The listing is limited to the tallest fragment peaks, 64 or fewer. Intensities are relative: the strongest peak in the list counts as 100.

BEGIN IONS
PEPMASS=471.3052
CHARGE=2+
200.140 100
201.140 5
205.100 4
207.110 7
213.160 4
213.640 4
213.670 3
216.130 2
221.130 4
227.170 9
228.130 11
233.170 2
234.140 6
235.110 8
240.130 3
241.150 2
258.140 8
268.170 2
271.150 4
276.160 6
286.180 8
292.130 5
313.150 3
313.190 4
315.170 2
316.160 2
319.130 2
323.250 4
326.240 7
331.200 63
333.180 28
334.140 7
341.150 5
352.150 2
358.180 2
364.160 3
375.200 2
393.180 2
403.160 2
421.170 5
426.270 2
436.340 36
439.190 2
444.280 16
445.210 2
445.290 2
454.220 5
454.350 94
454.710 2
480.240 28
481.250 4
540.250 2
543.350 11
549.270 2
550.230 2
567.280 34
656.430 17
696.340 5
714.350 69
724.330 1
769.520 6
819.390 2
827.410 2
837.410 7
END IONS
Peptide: TAILVLPSK, 99%
Mods: none; Formula: C44H80N10O12; Calculated monoisotopic mass: 940.5957 Da; Share of listed intensity explained: 19%; Source protein: Long-chain fatty acid transport protein 5 (Slc27a5, Q9ES38); Position in protein: 175-183; Species: Rattus norvegicus; Measured neutral mass: 940.596 Da; Peptide ends: one end was not made by the enzyme; Residues the ladder does not order: T1-A2, P7-K9
Peak labels: 213.64: y4-H2O 2+ | 216.13: y2-H2O | 268.17: b3-H2O | 286.18: b3 | 313.19: y3-H2O | 331.20: y3 | 426.27: y4-H2O | 444.28: y4 | 543.35: y5 | 656.43: y6 | 769.52: y7

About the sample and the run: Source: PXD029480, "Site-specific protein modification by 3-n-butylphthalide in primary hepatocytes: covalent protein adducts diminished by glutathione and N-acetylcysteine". The specimen is from Rattus norvegicus. The proteins were cleaved with trypsin. Instrument: Q Exactive HF-X.